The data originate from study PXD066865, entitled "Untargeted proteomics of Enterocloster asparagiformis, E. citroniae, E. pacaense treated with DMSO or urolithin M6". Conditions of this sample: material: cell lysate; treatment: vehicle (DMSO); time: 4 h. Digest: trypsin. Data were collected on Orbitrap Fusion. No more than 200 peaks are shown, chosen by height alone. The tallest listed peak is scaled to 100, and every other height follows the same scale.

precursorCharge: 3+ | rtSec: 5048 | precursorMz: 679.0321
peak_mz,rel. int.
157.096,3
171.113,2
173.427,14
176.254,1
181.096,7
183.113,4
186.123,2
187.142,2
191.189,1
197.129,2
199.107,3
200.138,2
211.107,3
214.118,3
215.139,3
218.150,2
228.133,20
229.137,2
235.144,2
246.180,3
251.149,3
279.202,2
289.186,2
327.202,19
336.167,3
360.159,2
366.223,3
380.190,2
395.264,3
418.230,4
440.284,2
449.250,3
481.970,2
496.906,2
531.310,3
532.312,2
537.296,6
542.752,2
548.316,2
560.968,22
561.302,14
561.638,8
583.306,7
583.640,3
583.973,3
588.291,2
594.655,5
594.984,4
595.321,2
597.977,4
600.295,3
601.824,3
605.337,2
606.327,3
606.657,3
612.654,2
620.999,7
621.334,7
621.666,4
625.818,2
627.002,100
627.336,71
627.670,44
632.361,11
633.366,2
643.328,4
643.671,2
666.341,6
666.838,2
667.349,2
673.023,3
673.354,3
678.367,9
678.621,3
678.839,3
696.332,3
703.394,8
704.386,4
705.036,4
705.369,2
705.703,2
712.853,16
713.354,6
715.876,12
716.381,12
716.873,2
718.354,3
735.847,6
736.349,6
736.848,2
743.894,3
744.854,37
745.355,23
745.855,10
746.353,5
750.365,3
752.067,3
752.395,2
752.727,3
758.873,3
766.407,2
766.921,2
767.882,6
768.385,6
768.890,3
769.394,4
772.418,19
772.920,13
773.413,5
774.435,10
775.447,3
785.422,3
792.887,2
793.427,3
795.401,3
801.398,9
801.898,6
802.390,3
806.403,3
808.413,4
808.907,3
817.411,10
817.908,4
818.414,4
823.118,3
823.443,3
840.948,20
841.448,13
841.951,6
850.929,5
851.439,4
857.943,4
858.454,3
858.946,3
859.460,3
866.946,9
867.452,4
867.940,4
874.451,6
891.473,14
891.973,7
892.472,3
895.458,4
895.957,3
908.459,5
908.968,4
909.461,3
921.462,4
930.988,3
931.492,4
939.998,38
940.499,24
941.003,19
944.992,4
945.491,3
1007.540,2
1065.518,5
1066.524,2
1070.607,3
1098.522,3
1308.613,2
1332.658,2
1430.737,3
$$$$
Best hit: GVPTHLVEELNDRETVVK
Confidence: 0.99
Formula: C88H147N25O30
Theoretical neutral mass: 2034.0746 Da
Bond coverage: 12 of 17
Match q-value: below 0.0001
Source protein: Phosphoribosylaminoimidazole-succinocarboxamide synthase (purC, A0A3E2VFG3)
Taxon: Enterocloster citroniae
Order not shown by the fragments: G1-V2, L10-D12, R13-E14, T15-V16
Identified fragments:
157.096: b2
215.139: y4-NH3^2
246.180: y2
336.167: PTH internal
366.223: y6^2
449.250: PTHL internal
537.296: y9^2
548.316: PTHLV internal
601.824: y10^2
605.337: b6
627.002: y16^3
627.336: y16^3 iso1
627.670: y16^3 iso2
666.341: y11^2
666.838: y11^2 iso1
673.023: precursor-H2O^3
673.354: precursor-H2O^3 iso1
715.876: y12^2
716.381: y12^2 iso1
772.418: y13^2
772.920: y13^2 iso1
795.401: b14^2
840.948: y14^2
841.448: y14^2 iso1
841.951: y14^2 iso2
891.473: y15^2
891.973: y15^2 iso1
892.472: y15^2 iso2
895.458: b16^2
895.957: b16^2 iso1
930.988: y16-H2O^2
931.492: y16-H2O^2 iso1
939.998: y16^2
940.499: y16^2 iso1
941.003: y16^2 iso2
944.992: b17^2
945.491: b17^2 iso1
1430.737: y12